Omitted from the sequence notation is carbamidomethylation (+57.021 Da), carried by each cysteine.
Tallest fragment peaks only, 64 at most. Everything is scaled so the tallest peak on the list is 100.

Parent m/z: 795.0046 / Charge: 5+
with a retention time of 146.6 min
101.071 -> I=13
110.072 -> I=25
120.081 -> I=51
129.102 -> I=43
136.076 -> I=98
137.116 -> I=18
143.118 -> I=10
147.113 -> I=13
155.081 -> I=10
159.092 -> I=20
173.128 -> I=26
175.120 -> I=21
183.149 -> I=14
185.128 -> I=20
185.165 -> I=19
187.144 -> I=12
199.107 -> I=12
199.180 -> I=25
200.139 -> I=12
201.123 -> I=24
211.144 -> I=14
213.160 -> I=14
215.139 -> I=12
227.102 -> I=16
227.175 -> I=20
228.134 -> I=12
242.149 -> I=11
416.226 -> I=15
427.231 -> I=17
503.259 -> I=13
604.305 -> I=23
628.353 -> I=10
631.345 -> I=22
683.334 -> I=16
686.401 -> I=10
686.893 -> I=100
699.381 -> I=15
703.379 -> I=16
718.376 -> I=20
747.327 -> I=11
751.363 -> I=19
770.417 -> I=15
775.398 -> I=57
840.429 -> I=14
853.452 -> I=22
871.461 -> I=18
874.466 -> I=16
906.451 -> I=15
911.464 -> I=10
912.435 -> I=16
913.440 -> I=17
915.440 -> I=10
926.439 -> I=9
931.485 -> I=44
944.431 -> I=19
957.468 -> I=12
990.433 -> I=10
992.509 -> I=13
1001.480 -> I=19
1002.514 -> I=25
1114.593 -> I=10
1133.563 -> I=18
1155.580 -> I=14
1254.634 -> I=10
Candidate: TSRAPSVATVGSICDLNLKIPEINSSDM(+15.99)SAHVTSPSGR
Posterior probability: 0.90
Mods: oxidation on M28
Molecular formula: C164H276N50O60S2
Calculated monoisotopic mass: 3969.9524 Da
Bond coverage: 13 of 37
From protein: Filamin-B (FLNB, O75369)
Species: Homo sapiens
Precursor neutral mass: 3969.987 Da
Residues whose order the peaks leave open: T1-A4, P5-V7, V10-S12, C14-I20, P21-S29, S34-G37
What each peak is: 175.120: y(1) +R, 503.259: y(5), 604.305: y(6) +T, 703.379: y(7) +V, 840.429: y(8) +H, 911.464: y(9) +A, 944.431: y(18)++, 915.440: y(25)+++, 416.226: b(4), 699.381: b(7) +PSV, 770.417: b(8) +A, 871.461: b(9) +T, 1114.593: b(12) +VGS, 912.435: y(18)-CH4SO++, 853.452: b(9)-H2O, 427.231: b(9)-H2O++, 110.072: imm(H)

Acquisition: Origin (species): Homo sapiens. The sample: material: breast tumour tissue (FFPE) spiked with super-SILAC mix. Proteolysis was carried out with trypsin. Peptides were fragmented with HCD.